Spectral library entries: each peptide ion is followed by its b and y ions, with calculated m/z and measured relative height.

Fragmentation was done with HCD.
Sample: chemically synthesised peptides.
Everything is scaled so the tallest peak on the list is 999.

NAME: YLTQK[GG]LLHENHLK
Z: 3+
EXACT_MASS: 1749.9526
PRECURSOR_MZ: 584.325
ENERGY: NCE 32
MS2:
147.113, 140 <y1>; 260.197, 100 <y2>; 277.155, 190 <b2>
378.202, 40 <b3>; 389.204, 60 <y6++>; 397.256, 40 <y3>
502.288, 30 <y8++>; 511.299, 80 <y4>; 623.357, 250 <y9++>
640.341, 150 <y5>; 687.386, 80 <y10++>; 737.910, 999 <y11++>
746.389, 40 <b11++>; 777.400, 330 <y6>; 794.452, 200 <y12++>
890.484, 260 <y7>; 1003.568, 150 <y8>; 1245.706, 80 <y9>
$$$$

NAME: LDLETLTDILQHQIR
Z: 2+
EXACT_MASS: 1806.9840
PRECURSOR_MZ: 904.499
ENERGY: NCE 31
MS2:
175.119, 140 <y1>; 229.118, 230 <b2>; 288.203, 100 <y2>
342.202, 220 <b3>; 416.262, 130 <y3>; 471.245, 80 <b4>
511.791, 40 <y8++>; 553.320, 310 <y4>; 562.315, 60 <y9++>
572.293, 130 <b5>; 618.857, 90 <y10++>; 669.380, 80 <y11++>
681.379, 320 <y5>; 685.377, 50 <b6>; 790.444, 180 <y13++>
794.463, 470 <y6>; 901.451, 70 <b8>; 907.547, 320 <y7>
1022.574, 430 <y8>; 1123.622, 999 <y9>; 1236.706, 340 <y10>
1337.754, 400 <y11>; 1466.796, 110 <y12>; 1579.880, 40 <y13>
$$$$

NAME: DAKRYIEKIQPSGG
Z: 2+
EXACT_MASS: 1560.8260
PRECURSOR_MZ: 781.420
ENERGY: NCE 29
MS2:
220.093, 140 <y3>; 317.146, 999 <y4>; 445.204, 130 <y5>
471.267, 40 <b4>; 502.780, 30 <b8++>; 558.288, 70 <y6>
559.322, 70 <b9++>; 623.351, 370 <b10++>; 634.331, 20 <b5>
671.878, 100 <b11++>; 686.383, 60 <y7>; 688.388, 30 <y12++>
715.394, 150 <b12++>; 723.907, 230 <y13++>; 743.904, 60 <b13++>
747.415, 70 <b6>; 815.426, 30 <y8>; 876.457, 110 <b7>
1004.552, 140 <b8>; 1091.573, 10 <y10>; 1117.636, 260 <b9>
1245.695, 719 <b10>
$$$$

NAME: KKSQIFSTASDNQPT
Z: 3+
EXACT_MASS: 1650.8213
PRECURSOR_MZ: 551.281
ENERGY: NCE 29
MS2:
120.066, 30 <y1>; 129.102, 40 <b2++>; 217.118, 999 <y2>
257.197, 20 <b2>; 366.724, 10 <b6++>; 410.240, 10 <b7++>
460.764, 20 <b8++>; 472.288, 20 <b4>; 496.282, 40 <b9++>
539.798, 30 <b10++>; 585.372, 80 <b5>; 597.312, 130 <b11++>
654.333, 140 <b12++>; 718.362, 210 <b13++>; 732.440, 60 <b6>
819.472, 30 <b7>; 920.520, 20 <b8>; 991.557, 20 <b9>
1078.589, 10 <b10>; 1193.616, 20 <b11>; 1307.659, 20 <b12>
$$$$

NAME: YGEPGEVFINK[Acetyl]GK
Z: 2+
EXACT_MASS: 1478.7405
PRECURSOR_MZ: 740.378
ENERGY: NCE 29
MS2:
147.113, 10 <y1>; 204.134, 40 <y2>; 221.092, 220 <b2>
350.135, 120 <b3>; 374.240, 50 <y3>; 447.187, 20 <b4>
488.283, 150 <y4>; 504.209, 10 <b5>; 565.814, 999 <y10++>
601.367, 130 <y5>; 630.335, 10 <y11++>; 633.251, 30 <b6>
732.320, 30 <b7>; 748.435, 340 <y6>; 847.504, 190 <y7>
879.388, 10 <b8>; 976.546, 70 <y8>; 1033.568, 150 <y9>
1130.620, 430 <y10>; 1316.684, 20 <y12>
$$$$

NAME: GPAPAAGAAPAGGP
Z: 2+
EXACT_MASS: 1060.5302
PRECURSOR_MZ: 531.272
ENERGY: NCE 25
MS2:
116.071, 999 <y1>; 155.081, 50 <b2>; 173.092, 400 <y2>
226.119, 150 <b3>; 230.114, 260 <y3>; 301.151, 40 <y4>
323.171, 30 <b4>; 394.208, 120 <b5>; 398.203, 739 <y5>
465.246, 170 <b6>; 469.241, 310 <y6>; 593.304, 200 <b8>
597.299, 90 <y8>; 664.341, 529 <b9>; 668.336, 70 <y9>
761.394, 40 <b10>; 832.431, 250 <b11>; 836.426, 80 <y11>
889.453, 260 <b12>; 946.474, 509 <b13>
$$$$

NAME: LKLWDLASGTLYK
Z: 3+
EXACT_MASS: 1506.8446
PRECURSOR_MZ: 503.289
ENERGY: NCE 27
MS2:
147.113, 40 <y1>; 242.186, 70 <b2>; 310.176, 130 <y2>
328.692, 60 <b5++>; 334.684, 60 <y6++>; 355.270, 30 <b3>
370.203, 40 <y7++>; 385.234, 70 <b6++>; 420.753, 30 <b7++>
423.260, 60 <y3>; 464.269, 10 <b8++>; 524.308, 80 <y4>
541.350, 50 <b4>; 581.329, 310 <y5>; 656.377, 420 <b5>
668.361, 999 <y6>; 697.888, 40 <y12++>; 739.398, 420 <y7>
769.461, 240 <b6>; 840.498, 70 <b7>; 852.483, 30 <y8>
967.509, 20 <y9>
$$$$

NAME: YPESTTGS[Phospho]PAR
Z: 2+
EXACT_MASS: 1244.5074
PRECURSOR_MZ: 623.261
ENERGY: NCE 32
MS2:
175.119, 150 <y1>; 246.156, 20 <y2>; 261.123, 320 <b2>
334.642, 20 <y6++>; 343.209, 669 <y3>; 390.166, 190 <b3>
428.682, 10 <y8++>; 477.198, 60 <b4>; 510.207, 40 <y4>
541.729, 999 <y10++>; 567.229, 120 <y5>; 578.246, 20 <b5>
668.276, 190 <y6>; 769.324, 210 <y7>; 856.356, 509 <y8>
985.399, 280 <y9>; 1082.451, 100 <y10>
$$$$

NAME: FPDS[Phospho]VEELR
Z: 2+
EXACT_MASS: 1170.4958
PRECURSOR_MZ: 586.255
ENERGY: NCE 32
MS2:
175.119, 250 <y1>; 245.128, 80 <b2>; 288.203, 310 <y2>
360.155, 70 <b3>; 417.246, 110 <y3>; 512.721, 999 <y8++>
546.288, 320 <y4>; 645.357, 110 <y5>; 812.355, 130 <y6>
927.382, 140 <y7>; 1024.435, 90 <y8>
$$$$

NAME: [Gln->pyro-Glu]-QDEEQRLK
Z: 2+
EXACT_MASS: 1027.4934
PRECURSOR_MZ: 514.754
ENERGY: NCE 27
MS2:
147.113, 569 <y1>; 227.066, 220 <b2>; 260.197, 220 <y2>
272.682, 230 <y4++>; 337.203, 509 <y5++>; 356.109, 300 <b3>
385.159, 190 <b6++>; 401.725, 999 <y6++>; 416.298, 320 <y3>
459.238, 50 <y7++>; 485.151, 80 <b4>; 544.357, 250 <y4>
673.399, 60 <y5>; 769.311, 160 <b6>; 802.442, 10 <y6>
882.395, 190 <b7>
$$$$

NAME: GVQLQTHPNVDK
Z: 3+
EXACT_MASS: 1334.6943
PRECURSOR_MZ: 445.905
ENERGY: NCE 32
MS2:
147.113, 240 <y1>; 157.097, 290 <b2>; 262.140, 220 <y2>
285.156, 110 <b3>; 286.656, 90 <y5++>; 355.185, 70 <y6++>
361.208, 80 <y3>; 405.709, 80 <y7++>; 469.738, 40 <y8++>
475.251, 90 <y4>; 526.280, 170 <y9++>; 572.304, 999 <y5>
590.309, 110 <y10++>; 709.363, 140 <y6>; 810.410, 210 <y7>
938.469, 90 <y8>; 1051.553, 20 <y9>
$$$$

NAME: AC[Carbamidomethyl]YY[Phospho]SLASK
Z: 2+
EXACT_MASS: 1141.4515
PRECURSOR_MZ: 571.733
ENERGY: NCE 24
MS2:
147.113, 20 <y1>; 232.075, 440 <b2>; 234.145, 80 <y2>
305.182, 60 <y3>; 395.138, 40 <b3>; 418.266, 20 <y4>
456.199, 80 <y7++>; 505.298, 70 <y5>; 536.214, 549 <y8++>
638.168, 30 <b4>; 748.328, 270 <y6>; 838.284, 20 <b6>
909.321, 30 <b7>; 911.391, 999 <y7>; 1071.422, 10 <y8>
$$$$

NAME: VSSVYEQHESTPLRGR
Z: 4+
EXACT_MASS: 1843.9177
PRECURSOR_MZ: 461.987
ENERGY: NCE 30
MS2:
175.119, 10 <y1>; 187.108, 230 <b2>; 232.140, 10 <y2>
274.140, 50 <b3>; 299.693, 20 <y5++>; 350.217, 10 <y6++>
351.525, 30 <y9+++>; 393.733, 90 <y7++>; 437.225, 60 <y11+++>
458.254, 140 <y8++>; 491.580, 709 <y12+++>; 524.602, 270 <y13+++>
526.783, 320 <y9++>; 553.613, 340 <y14+++>; 582.624, 400 <y15+++>
590.813, 350 <y10++>; 598.378, 10 <y5>; 655.334, 460 <y11++>
729.349, 20 <b13++>; 736.866, 999 <y12++>; 786.400, 130 <y13++>
829.916, 20 <y14++>
$$$$